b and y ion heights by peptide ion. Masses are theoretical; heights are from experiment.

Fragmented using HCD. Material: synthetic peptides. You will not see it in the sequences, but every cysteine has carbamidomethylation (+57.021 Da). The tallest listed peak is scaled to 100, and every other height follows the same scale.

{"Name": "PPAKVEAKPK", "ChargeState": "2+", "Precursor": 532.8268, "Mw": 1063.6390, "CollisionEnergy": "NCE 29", "ms2": [[147.113, 10, "y1"], [195.113, 4, "b2"], [244.166, 69, "y2"], [266.150, 4, "b3"], [372.261, 4, "y3"], [394.245, 8, "b4"], [400.255, 4, "y7++"], [411.248, 10, "b8++"], [435.774, 5, "y8++"], [443.298, 9, "y4"], [459.774, 18, "b9++"], [484.300, 100, "y9++"], [493.313, 4, "b5"], [572.340, 8, "y5"], [622.356, 15, "b6"], [671.409, 11, "y6"], [693.393, 15, "b7"], [799.504, 10, "y7"], [821.488, 72, "b8"], [870.541, 13, "y8"], [967.594, 26, "y9"]]}

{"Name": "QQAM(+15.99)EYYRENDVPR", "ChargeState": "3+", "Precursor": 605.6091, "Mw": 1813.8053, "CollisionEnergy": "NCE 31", "ms2": [[175.119, 10, "y1"], [257.124, 9, "b2"], [272.172, 14, "y2"], [371.240, 64, "y3"], [443.230, 18, "y7++"], [486.267, 5, "y4"], [524.762, 41, "y8++"], [606.294, 100, "y9++"], [670.815, 80, "y10++"], [729.353, 6, "y6"], [744.333, 30, "y11++"], [779.851, 58, "y12++"], [843.881, 5, "y13++"]]}

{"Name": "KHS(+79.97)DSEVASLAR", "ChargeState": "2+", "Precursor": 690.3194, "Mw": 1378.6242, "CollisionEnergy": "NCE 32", "ms2": [[175.119, 15, "y1"], [246.156, 5, "y2"], [266.161, 54, "b2"], [359.240, 3, "y3"], [446.272, 8, "y4"], [517.309, 16, "y5"], [548.186, 5, "b4"], [616.378, 20, "y6"], [626.272, 100, "y11++"], [745.420, 11, "y7"], [832.452, 41, "y8"], [863.329, 2, "b7"], [947.479, 56, "y9"], [1114.478, 29, "y10"]]}